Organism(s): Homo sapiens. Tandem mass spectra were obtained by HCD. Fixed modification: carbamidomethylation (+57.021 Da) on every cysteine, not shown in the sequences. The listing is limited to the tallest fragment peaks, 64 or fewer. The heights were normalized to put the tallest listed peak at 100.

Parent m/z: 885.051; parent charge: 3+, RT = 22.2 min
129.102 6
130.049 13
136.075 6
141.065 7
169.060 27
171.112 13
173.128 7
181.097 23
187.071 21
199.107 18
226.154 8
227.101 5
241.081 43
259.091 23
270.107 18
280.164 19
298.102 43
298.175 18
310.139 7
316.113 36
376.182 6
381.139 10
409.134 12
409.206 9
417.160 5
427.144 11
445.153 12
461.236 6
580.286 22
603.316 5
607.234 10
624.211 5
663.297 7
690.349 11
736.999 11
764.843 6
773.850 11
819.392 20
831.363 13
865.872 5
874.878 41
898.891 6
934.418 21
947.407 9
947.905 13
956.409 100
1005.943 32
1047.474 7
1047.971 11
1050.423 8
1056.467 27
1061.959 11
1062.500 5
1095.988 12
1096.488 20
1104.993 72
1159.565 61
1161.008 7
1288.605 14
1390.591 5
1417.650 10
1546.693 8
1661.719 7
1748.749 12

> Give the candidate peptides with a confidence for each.
  EGEEPTVYSDEEEPKDESARKND | 99%

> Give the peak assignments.
376.182 y3, 603.316 y5, 690.349 y6, 819.392 y7, 934.418 y8, 1159.565 y10, 580.286 y10(2+), 1288.605 y11, 1417.650 y12, 1546.693 y13, 773.850 y13(2+), 1661.719 y14, 831.363 y14(2+), 1748.749 y15, 874.878 y15(2+), 956.409 y16(2+), 1005.943 y17(2+), 1056.467 y18(2+), 1104.993 y19(2+), 187.071 b2, 316.113 b3, 445.153 b4, 764.843 y13-H2O(2+), 865.872 y15-H2O(2+), 947.407 y16-H2O(2+), 1095.988 y19-H2O(2+), 1096.488 y19-NH3(2+), 1161.008 y20-NH3(2+), 169.060 b2-H2O, 298.102 b3-H2O, 427.144 b4-H2O, 417.160 a4, 171.112 internal PT-CO, 181.097 internal PT-H2O, 199.107 internal PT, 226.154 internal PK, 227.101 internal EP, 241.081 internal EE-H2O, 259.091 internal EE, 280.164 internal PTV-H2O, 298.175 internal PTV, 461.236 internal PTVY, 663.297 internal PTVYSD, 136.075 Y immonium, 947.905 y16-H2O(2+)+i

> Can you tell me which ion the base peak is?
Peak at m/z 956.409, assigned y16(2+): the last 16 residues (YSDEEEPKDESARKND), charge 2+.

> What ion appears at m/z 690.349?
m/z 690.349 is due to y6, that is, the last 6 residues (SARKND), charge 1+.